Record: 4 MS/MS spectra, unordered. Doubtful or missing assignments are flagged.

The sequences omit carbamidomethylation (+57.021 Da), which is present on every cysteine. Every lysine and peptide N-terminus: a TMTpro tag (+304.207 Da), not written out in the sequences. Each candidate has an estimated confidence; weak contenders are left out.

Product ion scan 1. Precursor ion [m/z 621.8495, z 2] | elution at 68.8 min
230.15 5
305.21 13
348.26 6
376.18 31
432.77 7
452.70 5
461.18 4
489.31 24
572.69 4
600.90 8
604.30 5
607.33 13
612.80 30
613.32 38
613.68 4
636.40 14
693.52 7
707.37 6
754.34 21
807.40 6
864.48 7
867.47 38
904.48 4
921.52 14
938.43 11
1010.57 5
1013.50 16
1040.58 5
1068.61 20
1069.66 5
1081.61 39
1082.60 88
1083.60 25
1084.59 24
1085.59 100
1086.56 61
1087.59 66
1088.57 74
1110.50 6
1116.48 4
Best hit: ALFGNGGFR (secure, 99%)
Fragment assignments:
ion	m/z
y6	607.33
y7 +F	754.34
y8 +L	867.47
b1 +A	376.18
b2 +L	489.31
b3 +F	636.40
b4 +G	693.52
b5 +N	807.40
b6 +G	864.48
b7 +G	921.52
b8 +F	1068.61
y2-NH3	305.21
b7-NH3	904.48
a1	348.26
a8	1040.58
p-H2O++	613.32
b8 13C	1069.66

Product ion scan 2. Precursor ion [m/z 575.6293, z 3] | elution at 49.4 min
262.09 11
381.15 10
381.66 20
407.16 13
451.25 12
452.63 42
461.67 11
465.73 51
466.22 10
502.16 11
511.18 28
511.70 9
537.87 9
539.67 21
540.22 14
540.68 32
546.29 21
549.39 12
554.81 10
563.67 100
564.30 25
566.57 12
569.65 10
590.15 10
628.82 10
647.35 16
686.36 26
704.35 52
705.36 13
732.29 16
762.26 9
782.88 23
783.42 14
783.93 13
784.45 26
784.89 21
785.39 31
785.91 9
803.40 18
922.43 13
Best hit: VCPTCVGTGQVSR (secure, 99%)
Fragment assignments:
ion	m/z
y2 +SR	262.09
y5 +GQV	546.29
y6 +T	647.35
y7 +G	704.35
y8 +V	803.40
b2 +VC	564.30
b4 +PT	762.26
b5 +C	922.43
b6++ +V	511.18
b7++ +G	539.67
b11++	732.29
y7-H2O	686.36
p-H2O+++	569.65
y7 13C	705.36

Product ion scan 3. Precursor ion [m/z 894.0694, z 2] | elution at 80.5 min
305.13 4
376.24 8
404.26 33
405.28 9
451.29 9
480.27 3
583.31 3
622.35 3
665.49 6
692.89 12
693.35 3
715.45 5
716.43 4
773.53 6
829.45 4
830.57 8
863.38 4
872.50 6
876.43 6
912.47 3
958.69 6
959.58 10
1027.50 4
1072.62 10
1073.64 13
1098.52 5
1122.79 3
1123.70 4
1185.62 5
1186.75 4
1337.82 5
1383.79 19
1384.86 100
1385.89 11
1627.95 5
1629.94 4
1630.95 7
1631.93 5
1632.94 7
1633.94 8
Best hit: VPTLGGPPVTLK (secure, 99%)
Fragment assignments:
ion	m/z
y1 +K	451.29
y3 +TL	665.49
y6 +PPV	958.69
y6++	480.27
y8 +GG	1072.62
y9 +L	1185.62
y11 +PT	1383.79
y11++	692.89
b1 +V	404.26
b4 +PTL	715.45
b6 +GG	829.45
b9 +PPV	1122.79
a1	376.24
b1 13C	405.28
y9 13C	1186.75

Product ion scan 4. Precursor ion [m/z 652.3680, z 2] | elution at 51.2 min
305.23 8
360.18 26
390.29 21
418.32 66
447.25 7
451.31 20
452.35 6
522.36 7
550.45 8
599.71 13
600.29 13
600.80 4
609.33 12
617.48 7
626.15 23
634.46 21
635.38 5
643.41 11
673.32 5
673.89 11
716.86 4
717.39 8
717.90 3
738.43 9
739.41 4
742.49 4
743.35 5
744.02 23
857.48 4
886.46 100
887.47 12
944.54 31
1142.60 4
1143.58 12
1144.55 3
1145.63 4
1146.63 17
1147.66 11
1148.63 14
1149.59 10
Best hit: IPAGVSDGQR (favoured, 65%) / IPAGVDNGTR (outside chance, 35%)
The evidence is split between these peptides.
Fragment assignments (top candidate):
ion	m/z
y3 +GQR	360.18
y9	886.46
b1 +I	418.32
b5	742.49
b7 +SD	944.54
a1	390.29
y9 13C	887.47

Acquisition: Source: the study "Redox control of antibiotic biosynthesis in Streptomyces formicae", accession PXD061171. Species of origin: Streptomyces formicae. Proteolytic enzyme: trypsin. The fragmentation method was CID, and the measurements were made on Orbitrap Eclipse. Fragment tolerance: 0.5 m/z.